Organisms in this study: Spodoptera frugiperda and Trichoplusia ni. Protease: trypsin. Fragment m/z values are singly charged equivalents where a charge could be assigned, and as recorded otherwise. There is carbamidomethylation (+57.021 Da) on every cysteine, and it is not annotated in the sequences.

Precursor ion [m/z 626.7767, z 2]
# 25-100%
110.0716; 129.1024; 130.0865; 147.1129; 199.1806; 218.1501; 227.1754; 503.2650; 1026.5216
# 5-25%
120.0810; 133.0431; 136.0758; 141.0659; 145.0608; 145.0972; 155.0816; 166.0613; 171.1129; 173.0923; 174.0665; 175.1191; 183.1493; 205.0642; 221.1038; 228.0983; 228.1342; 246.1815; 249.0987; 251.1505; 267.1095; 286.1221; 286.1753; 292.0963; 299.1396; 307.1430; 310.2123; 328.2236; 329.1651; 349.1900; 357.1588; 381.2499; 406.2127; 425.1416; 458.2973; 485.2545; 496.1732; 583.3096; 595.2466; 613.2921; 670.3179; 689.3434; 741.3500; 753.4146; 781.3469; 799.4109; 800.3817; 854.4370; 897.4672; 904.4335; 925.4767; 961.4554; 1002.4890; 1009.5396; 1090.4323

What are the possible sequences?
SGM[Oxidation]GSQWPGMAK
Assignment confidence: 0.99

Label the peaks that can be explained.
503.2650 → y5
129.1024 → y1-H2O
147.1129 → y1
130.0865 → y1-NH3
218.1501 → y2
689.3434 → y6
357.1588 → internal PGMA
961.4554 → y9
286.1221 → internal PGM
406.2127 → y4
292.0963 → b3
228.0983 → b3-CH4SO
349.1900 → y3
904.4335 → y8
145.0608 → b2
800.3817 → y7-NH3